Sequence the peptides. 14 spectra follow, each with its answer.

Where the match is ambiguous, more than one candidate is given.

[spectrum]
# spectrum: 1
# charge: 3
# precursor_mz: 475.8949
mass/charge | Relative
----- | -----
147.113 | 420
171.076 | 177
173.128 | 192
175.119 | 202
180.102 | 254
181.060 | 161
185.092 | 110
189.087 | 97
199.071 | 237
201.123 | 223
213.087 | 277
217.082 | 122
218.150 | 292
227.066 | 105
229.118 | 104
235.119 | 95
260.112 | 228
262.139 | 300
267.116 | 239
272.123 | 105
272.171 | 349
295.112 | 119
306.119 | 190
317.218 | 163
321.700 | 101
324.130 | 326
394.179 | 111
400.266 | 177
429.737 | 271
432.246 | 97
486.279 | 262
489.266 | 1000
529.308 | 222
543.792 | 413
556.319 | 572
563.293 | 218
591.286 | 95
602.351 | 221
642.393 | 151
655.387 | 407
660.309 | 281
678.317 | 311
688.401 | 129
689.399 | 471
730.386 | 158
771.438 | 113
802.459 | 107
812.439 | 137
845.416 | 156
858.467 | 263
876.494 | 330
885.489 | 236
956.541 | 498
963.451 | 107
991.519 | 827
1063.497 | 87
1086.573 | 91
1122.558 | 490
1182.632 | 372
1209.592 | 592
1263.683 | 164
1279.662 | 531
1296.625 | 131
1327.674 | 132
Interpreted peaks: y1 147.11 | y2 262.14 | y7 876.49 | y8 991.52 | y9 1122.56 | y10 1209.59 | y11 1296.63 | b2 217.08 | b2-H2O 199.07 | a2 189.09
First choice: ESSMDRPTFLDK
Estimated confidence: 0.99
Other candidates: none in contention
Molecular formula: C60H96N16O22S | Calculated monoisotopic mass: 1424.6606 Da | Error: +1.6 ppm | Share of listed intensity explained: 22% | Bond coverage: 7 of 11 | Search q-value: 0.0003 | Residues whose order the peaks leave open: R6-L10

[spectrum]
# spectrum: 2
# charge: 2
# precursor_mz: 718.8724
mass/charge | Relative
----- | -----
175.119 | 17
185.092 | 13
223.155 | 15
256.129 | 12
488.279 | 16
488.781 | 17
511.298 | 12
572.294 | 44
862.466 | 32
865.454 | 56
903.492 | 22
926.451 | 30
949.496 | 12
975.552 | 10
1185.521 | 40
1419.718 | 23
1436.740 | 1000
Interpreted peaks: y1 175.12 | y4 572.29 | y8 926.45 | b2 185.09 | b3 256.13 | b5 511.30 | b9 865.45 | precursor 1436.74
First choice: [Acetyl]-AAAVRPGAEPWNR
Estimated confidence: 0.90
Other candidates: none in contention
Molecular formula: C63H97N21O18 | Calculated monoisotopic mass: 1435.7320 Da | Error: -1.3 ppm | Share of listed intensity explained: 86% | Bond coverage: 5 of 12 | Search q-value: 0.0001 | Residues whose order the peaks leave open: A1-A2, V4-R5, P6-E9, P10-N12

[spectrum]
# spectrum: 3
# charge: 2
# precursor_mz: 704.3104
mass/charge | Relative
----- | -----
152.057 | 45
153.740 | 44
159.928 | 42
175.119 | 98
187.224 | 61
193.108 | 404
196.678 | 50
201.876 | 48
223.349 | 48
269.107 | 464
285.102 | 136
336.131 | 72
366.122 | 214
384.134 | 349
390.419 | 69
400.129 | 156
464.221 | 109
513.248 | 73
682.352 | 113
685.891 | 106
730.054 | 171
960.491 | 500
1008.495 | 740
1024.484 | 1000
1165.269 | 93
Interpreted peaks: y1 175.12 | y8^2+ 464.22 | y9 1024.48 | b2 269.11 | b3 384.13 | y9-CH4SO 960.49 | b3-H2O 366.12
First choice: HMDPPPAPM[Oxidation]QDR
Estimated confidence: 0.90
Other candidates: none in contention
Molecular formula: C58H90N18O19S2 | Calculated monoisotopic mass: 1406.6071 Da | Error: -0.6 ppm | Share of listed intensity explained: 53% | Bond coverage: 4 of 11 | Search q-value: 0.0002 | Residues whose order the peaks leave open: H1-M2, P5-D11

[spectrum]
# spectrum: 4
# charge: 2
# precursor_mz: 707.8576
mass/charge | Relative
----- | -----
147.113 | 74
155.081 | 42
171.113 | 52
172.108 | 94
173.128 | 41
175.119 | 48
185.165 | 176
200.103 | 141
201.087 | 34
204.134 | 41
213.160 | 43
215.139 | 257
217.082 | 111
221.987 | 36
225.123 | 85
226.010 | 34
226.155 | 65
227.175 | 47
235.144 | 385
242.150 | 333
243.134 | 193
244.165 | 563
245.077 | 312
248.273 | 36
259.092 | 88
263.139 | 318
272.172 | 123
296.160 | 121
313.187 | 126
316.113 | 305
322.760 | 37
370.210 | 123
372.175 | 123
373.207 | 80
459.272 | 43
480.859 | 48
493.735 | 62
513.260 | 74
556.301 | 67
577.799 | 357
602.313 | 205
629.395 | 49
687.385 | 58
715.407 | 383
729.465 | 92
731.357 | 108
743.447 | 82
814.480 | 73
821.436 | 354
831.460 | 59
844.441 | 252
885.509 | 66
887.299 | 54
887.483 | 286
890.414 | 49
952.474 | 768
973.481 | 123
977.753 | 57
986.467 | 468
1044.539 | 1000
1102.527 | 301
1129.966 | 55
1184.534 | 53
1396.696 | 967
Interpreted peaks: y1 147.11 | y2 244.17 | y3 373.21 | y6 602.31 | y7 731.36 | y8 844.44 | y9 973.48 | y10 1102.53 | b2 200.10 | b3 313.19 | y2-H2O 226.16 | b3-NH3 296.16 | a2 172.11
First choice: QAIEELEGTAEPK
Estimated confidence: 0.99
Other candidates: none in contention
Molecular formula: C60H99N15O24 | Calculated monoisotopic mass: 1413.6987 Da | Error: +1.3 ppm | Share of listed intensity explained: 20% | Bond coverage: 9 of 12 | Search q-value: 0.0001 | Residues whose order the peaks leave open: Q1-A2, G8-A10

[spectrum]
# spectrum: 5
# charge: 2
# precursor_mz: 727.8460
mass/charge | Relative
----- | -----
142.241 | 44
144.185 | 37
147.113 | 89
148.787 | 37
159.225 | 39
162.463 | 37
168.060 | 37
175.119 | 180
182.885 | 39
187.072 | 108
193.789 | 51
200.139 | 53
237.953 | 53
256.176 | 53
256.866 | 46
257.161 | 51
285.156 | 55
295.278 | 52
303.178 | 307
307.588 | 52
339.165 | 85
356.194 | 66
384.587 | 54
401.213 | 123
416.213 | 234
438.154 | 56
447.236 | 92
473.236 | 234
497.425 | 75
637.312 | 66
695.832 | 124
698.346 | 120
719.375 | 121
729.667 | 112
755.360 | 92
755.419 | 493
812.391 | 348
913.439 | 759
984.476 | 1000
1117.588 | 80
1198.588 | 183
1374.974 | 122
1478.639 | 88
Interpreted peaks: y1 147.11 | y4 416.21 | y5 473.24 | y7 698.35 | y9 812.39 | y10 913.44 | y11 984.48 | b2 187.07 | internal AGGV 285.16
First choice: GEAGGVATGGPQGPGDK
Estimated confidence: 0.99
Other candidates: none in contention
Molecular formula: C59H95N19O24 | Calculated monoisotopic mass: 1453.6797 Da | Error: -1.6 ppm | Share of listed intensity explained: 48% | Bond coverage: 8 of 16 | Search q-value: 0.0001 | Residues whose order the peaks leave open: G1-E2, A3-V6, P11-Q12, P14-D16

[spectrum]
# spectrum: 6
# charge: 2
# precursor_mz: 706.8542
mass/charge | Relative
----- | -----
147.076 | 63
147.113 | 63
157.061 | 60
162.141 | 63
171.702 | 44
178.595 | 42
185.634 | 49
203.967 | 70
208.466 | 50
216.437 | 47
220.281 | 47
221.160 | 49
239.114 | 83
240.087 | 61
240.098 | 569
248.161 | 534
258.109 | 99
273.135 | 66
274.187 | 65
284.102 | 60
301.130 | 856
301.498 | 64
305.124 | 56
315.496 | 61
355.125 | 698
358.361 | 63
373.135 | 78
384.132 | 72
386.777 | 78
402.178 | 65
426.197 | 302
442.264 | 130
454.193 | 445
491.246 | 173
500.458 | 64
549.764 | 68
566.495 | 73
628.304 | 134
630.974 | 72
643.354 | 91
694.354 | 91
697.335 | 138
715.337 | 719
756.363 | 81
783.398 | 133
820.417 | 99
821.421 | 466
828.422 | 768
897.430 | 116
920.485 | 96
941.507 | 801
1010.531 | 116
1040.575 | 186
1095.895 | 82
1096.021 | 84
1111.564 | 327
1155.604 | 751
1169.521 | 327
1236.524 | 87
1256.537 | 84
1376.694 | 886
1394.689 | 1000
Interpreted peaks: y1 147.11 | y2 248.16 | y4 491.25 | y5 628.30 | y6 715.34 | y7 828.42 | y8 941.51 | y9 1040.58 | y10 1155.60 | b2 258.11 | b3 373.14 | b2-H2O 240.10 | b3-H2O 355.13 | b4-H2O 454.19
First choice: EQDVLLSHQDTK
Estimated confidence: 0.99
Other candidates: none in contention
Molecular formula: C59H97N17O23 | Calculated monoisotopic mass: 1411.6943 Da | Error: -0.3 ppm | Share of listed intensity explained: 45% | Bond coverage: 9 of 11 | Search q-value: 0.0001 | Residues whose order the peaks leave open: E1-Q2, Q9-D10

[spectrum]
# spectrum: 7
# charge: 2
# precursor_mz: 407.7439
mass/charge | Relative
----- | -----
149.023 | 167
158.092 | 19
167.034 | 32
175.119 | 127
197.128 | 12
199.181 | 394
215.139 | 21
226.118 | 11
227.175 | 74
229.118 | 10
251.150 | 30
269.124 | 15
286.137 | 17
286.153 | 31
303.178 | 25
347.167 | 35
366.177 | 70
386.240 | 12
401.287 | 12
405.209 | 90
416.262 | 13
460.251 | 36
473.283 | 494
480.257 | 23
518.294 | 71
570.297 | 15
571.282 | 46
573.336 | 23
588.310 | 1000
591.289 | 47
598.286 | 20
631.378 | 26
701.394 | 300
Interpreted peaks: y1 175.12 | y2 303.18 | y3 416.26 | y4 473.28 | y5 588.31 | y6 701.39 | b2 227.18 | y1-NH3 158.09 | y2-NH3 286.15 | y5-H2O 570.30 | y5-NH3 571.28 | a2 199.18 | internal LD 229.12
First choice: LLDGLQR
Estimated confidence: 0.95
Other candidates: none in contention
Molecular formula: C35H63N11O11 | Calculated monoisotopic mass: 813.4709 Da | Error: +2.9 ppm | Share of listed intensity explained: 77% | Bond coverage: 6 of 6 | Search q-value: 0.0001 | Residues whose order the peaks leave open: none

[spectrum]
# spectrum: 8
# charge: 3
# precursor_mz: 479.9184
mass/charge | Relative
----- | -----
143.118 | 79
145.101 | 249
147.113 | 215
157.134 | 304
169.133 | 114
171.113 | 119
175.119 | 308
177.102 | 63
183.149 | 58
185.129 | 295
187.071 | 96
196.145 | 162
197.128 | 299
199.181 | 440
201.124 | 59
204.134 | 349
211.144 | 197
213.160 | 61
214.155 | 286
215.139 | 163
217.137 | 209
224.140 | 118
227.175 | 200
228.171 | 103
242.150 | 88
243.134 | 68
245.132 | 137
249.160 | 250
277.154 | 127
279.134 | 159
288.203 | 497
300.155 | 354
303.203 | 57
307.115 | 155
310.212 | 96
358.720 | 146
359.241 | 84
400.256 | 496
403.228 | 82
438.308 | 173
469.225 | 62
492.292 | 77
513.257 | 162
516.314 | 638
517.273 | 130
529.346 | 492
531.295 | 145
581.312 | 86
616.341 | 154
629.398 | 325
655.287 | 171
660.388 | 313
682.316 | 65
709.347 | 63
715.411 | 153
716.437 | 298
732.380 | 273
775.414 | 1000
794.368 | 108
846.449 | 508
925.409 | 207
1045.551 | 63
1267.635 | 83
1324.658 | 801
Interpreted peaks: y1 147.11 | y2 204.13 | y3 303.20 | y4 400.26 | y5 531.30 | y9^2+ 513.26 | y11 1267.64 | y12 1324.66 | b2 171.11 | b3 300.16 | b7 794.37 | a2 143.12
First choice: IGELDEHLMPVGK
Estimated confidence: 0.99
Other candidates: none in contention
Molecular formula: C63H104N16O20S | Calculated monoisotopic mass: 1436.7334 Da | Error: +0.0 ppm | Share of listed intensity explained: 21% | Bond coverage: 10 of 12 | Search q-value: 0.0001 | Residues whose order the peaks leave open: D5-H7

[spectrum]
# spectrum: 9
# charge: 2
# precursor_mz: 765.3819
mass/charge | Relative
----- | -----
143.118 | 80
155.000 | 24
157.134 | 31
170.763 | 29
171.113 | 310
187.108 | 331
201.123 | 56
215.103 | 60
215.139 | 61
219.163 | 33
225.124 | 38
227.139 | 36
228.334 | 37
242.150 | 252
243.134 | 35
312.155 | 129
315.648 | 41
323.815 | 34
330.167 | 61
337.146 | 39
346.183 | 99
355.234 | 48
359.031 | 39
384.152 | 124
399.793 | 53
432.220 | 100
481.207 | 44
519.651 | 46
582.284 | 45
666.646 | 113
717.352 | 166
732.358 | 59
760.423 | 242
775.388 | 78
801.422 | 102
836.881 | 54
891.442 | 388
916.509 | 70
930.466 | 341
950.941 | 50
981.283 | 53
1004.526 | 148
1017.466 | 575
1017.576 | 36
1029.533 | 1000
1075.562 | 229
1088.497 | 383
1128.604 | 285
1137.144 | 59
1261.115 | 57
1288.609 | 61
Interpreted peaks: y3 346.18 | y7 801.42 | y8 930.47 | y9 1029.53 | y10 1128.60 | b5-H2O 384.15 | b7-H2O 582.28
First choice: GDGTAVVENDIIGNR
Estimated confidence: 0.90
Other candidates: none in contention
Molecular formula: C62H104N20O25 | Calculated monoisotopic mass: 1528.7481 Da | Error: +0.7 ppm | Share of listed intensity explained: 29% | Bond coverage: 5 of 14 | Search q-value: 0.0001 | Residues whose order the peaks leave open: G1-A5, N9-I12, G13-R15

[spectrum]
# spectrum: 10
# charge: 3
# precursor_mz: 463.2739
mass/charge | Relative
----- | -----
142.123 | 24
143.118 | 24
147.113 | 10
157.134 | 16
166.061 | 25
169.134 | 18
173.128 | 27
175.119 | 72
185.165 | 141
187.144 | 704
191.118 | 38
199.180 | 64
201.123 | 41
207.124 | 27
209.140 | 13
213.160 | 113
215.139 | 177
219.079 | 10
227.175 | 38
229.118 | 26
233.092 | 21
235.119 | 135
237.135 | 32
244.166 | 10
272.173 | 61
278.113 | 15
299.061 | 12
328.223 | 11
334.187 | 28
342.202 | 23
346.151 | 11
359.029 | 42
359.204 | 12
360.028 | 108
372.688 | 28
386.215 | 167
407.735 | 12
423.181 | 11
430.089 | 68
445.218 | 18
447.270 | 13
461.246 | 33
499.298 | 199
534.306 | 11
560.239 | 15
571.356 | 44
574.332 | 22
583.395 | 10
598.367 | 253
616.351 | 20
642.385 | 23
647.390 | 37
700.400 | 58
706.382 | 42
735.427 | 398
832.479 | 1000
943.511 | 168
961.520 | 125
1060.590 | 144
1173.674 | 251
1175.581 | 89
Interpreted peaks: y1 175.12 | y3 386.22 | y4 499.30 | y5 598.37 | y6 735.43 | y7 832.48 | y8 961.52 | y9 1060.59 | y10 1173.67 | b2 215.14 | b3 328.22 | y8-H2O 943.51 | a2 187.14 | internal IV-CO 185.17 | internal LI-CO 199.18 | internal VE-CO 201.12 | internal PH-CO 207.12 | internal HV-CO 209.14 | internal IV 213.16 | internal LI 227.18 | internal VE 229.12 | internal PH 235.12 | internal HV 237.14 | internal PHV 334.19 | internal IVE 342.20 | internal PHVI 447.27
First choice: TLIVEPHVIPNR
Estimated confidence: 0.98
Other candidates: none in contention
Molecular formula: C63H106N18O17 | Calculated monoisotopic mass: 1386.7983 Da | Error: +1.1 ppm | Share of listed intensity explained: 81% | Bond coverage: 9 of 11 | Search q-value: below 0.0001 | Residues whose order the peaks leave open: T1-L2, P10-N11

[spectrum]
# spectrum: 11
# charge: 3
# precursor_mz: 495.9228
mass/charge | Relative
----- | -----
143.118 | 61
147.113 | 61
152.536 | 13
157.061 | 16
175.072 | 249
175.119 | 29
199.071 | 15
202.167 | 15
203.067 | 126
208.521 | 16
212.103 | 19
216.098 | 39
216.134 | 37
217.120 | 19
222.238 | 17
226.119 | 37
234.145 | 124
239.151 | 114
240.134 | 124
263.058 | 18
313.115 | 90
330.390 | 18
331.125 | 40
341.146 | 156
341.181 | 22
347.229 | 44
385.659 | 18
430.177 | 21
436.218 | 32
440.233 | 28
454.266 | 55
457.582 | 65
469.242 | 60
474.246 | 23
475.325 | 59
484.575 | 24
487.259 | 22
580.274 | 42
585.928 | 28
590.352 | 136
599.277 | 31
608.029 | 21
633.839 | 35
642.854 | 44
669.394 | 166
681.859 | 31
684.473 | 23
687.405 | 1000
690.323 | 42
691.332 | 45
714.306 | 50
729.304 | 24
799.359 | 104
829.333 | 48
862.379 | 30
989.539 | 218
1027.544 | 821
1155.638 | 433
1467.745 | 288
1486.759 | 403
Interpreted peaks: y1 147.11 | y2 234.15 | y3 347.23 | y4 475.33 | y5 590.35 | y6 687.41 | y9 1027.54 | y10 1155.64 | y12^3+ 457.58 | b2 203.07 | b3 331.13 | b7 799.36 | y2-H2O 216.13 | y2-NH3 217.12 | y6-H2O 669.39 | y11-NH3^2+ 633.84 | b3-H2O 313.12 | a2 175.07 | internal SQ 216.10 | internal PQ 226.12 | internal PQD 341.15 | internal PDK 341.18 | internal PDKL 454.27 | internal KPQD 469.24
First choice: DSQKPQDPDKLSK
Estimated confidence: 0.99
Other candidates: none in contention
Molecular formula: C62H104N18O24 | Calculated monoisotopic mass: 1484.7471 Da | Error: -0.3 ppm | Share of listed intensity explained: 66% | Bond coverage: 10 of 12 | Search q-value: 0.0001 | Residues whose order the peaks leave open: P5-D7

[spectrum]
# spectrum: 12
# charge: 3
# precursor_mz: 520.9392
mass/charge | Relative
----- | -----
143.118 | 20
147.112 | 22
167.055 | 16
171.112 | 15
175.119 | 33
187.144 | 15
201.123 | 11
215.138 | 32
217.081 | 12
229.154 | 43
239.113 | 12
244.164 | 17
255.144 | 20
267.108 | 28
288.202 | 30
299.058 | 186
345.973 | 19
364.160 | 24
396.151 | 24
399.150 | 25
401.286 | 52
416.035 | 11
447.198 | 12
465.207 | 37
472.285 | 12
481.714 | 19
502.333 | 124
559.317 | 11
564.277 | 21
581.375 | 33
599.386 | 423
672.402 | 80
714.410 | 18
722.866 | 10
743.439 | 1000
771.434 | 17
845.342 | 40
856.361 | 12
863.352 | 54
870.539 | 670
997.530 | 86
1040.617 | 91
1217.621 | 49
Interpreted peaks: y1 175.12 | y2 288.20 | y3 401.29 | y4 502.33 | y5 599.39 | y6 714.41 | y9 997.53 | b5 564.28 | b9^2+ 481.71 | y5-H2O 581.38 | y11-H2O 1217.62 | internal PEH 364.16 | internal PADD 399.15 | internal PEHT 465.21
First choice: VPEHTPADDPTLLR
Estimated confidence: 0.99
Other candidates: none in contention
Molecular formula: C68H109N19O23 | Calculated monoisotopic mass: 1559.7944 Da | Error: +0.9 ppm | Share of listed intensity explained: 28% | Bond coverage: 7 of 13 | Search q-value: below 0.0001 | Residues whose order the peaks leave open: V1-T5, P6-D8

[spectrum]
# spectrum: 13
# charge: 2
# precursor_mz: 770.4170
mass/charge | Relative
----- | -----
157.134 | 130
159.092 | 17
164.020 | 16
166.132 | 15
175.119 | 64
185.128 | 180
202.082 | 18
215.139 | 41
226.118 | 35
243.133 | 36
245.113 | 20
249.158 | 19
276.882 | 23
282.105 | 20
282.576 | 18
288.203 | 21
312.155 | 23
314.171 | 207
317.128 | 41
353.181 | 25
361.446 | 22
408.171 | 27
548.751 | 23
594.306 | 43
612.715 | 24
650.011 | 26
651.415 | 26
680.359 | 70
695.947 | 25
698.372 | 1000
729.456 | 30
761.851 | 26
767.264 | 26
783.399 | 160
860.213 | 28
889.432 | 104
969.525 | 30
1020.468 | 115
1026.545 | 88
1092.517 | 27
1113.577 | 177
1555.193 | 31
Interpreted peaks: y6 698.37 | y9 969.53 | y10 1026.55 | y11 1113.58 | b2 185.13 | b3 314.17 | y6-H2O 680.36 | a2 157.13 | internal LE-CO 215.14 | internal LE 243.13
First choice: ALELSGTAVPPDLEK
Estimated confidence: 0.90
Other candidates: none in contention
Molecular formula: C68H114N16O24 | Calculated monoisotopic mass: 1538.8192 Da | Error: +0.2 ppm | Share of listed intensity explained: 63% | Bond coverage: 6 of 14 | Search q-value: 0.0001 | Residues whose order the peaks leave open: A1-L2, T7-V9, P10-K15

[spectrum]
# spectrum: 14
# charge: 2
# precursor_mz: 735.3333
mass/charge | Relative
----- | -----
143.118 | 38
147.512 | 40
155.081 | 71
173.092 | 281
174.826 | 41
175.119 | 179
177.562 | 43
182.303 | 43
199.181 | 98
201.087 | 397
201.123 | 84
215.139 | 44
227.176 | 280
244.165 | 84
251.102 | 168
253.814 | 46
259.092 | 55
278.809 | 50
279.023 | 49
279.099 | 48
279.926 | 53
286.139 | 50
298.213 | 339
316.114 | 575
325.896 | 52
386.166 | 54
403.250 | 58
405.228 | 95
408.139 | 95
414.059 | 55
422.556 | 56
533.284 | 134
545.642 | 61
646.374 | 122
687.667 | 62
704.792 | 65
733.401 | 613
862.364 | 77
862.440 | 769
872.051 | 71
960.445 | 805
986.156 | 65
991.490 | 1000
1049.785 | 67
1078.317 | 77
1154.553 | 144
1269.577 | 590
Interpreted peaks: y1 175.12 | y3 405.23 | y4 533.28 | y5 646.37 | y6 733.40 | y7 862.44 | y8 991.49 | y9 1154.55 | y10 1269.58 | b2 201.09 | b3 316.11 | a2 173.09 | internal SL 201.12 | internal DY-CO 251.10 | internal EE 259.09 | internal DY 279.10 | internal EDY 408.14
First choice: AEDYEESLQVMR
Estimated confidence: 0.99
Other candidates: none in contention
Molecular formula: C61H96N16O24S | Calculated monoisotopic mass: 1468.6504 Da | Error: +1.1 ppm | Share of listed intensity explained: 64% | Bond coverage: 9 of 11 | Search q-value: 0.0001 | Residues whose order the peaks leave open: A1-E2, V10-M11

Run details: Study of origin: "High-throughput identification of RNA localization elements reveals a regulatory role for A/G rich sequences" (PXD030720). Species of origin: Mus musculus. The peptides result from digestion with trypsin. MS instrument: Q Exactive HF. Charge deconvolution was applied to those fragments whose charge was readable.